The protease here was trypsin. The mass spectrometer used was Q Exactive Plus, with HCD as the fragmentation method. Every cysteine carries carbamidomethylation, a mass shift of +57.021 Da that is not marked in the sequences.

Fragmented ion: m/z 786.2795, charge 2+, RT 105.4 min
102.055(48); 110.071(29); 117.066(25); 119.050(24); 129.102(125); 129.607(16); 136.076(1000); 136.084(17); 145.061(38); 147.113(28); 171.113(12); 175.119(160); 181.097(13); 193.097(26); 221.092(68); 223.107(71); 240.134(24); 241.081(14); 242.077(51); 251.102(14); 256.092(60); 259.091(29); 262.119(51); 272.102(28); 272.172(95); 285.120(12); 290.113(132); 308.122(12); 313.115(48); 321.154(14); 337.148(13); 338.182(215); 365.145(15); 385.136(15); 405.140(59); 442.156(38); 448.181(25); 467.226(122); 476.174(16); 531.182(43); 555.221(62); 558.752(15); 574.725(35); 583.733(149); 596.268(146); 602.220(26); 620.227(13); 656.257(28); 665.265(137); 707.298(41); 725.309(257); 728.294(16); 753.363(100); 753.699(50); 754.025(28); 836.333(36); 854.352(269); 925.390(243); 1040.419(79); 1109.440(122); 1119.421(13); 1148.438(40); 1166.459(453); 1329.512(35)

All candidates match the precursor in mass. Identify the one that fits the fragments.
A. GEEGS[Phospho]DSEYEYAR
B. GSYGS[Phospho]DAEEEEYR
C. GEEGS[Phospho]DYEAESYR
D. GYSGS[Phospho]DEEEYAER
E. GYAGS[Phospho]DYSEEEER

Answer: B
For the b and y ions, the match counts are 1 for A, 11 for B, 2 for C, 6 for D and 2 for E.

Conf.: 0.99
Fragment ions: 175.119 y1, 338.182 y2, 467.226 y3, 596.268 y4, 725.309 y5, 854.352 y6, 925.390 y7, 1040.419 y8, 145.061 b2, 308.122 b3, 365.145 b4, 321.154 y2-NH3, 707.298 y5-H2O, 1109.440 y9-H3PO4, 555.221 y9-H3PO4^2, 1166.459 y10-H3PO4, 583.733 y10-H3PO4^2, 1329.512 y11-H3PO4, 665.265 y11-H3PO4^2, 290.113 b3-H2O, 620.227 b7-H3PO4, 117.066 a2, 337.148 a4, 193.097 YG-CO internal, 221.092 YG internal, 223.107 SY-CO internal, 241.081 EE-H2O internal, 251.102 SY internal, 259.091 EE internal, 102.055 immonium E, 136.076 immonium Y